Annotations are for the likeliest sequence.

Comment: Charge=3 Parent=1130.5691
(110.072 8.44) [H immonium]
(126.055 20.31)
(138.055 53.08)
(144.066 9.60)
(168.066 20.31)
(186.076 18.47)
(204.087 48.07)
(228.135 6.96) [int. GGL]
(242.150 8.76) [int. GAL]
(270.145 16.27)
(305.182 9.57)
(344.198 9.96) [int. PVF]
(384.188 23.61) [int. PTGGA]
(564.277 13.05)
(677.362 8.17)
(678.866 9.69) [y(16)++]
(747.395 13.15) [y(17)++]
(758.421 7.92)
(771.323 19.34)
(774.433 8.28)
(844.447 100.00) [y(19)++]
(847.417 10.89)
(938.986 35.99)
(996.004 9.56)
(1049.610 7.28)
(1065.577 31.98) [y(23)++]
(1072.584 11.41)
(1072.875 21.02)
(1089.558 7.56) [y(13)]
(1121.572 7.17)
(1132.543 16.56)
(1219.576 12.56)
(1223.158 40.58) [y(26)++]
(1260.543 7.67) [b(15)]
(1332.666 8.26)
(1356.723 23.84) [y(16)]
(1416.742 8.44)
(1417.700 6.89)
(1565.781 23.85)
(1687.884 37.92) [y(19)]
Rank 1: SSPTGGAGGSADPFAPVFVPPHPGISGGLGGALSGASR (confidence 0.60)

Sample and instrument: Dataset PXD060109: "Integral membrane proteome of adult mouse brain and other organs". organism=Mus musculus. Sample details: genotype: wild type; material: forebrain; extract: integral membrane fraction (carbonate-extracted); time: adult. Cleavage enzyme: trypsin.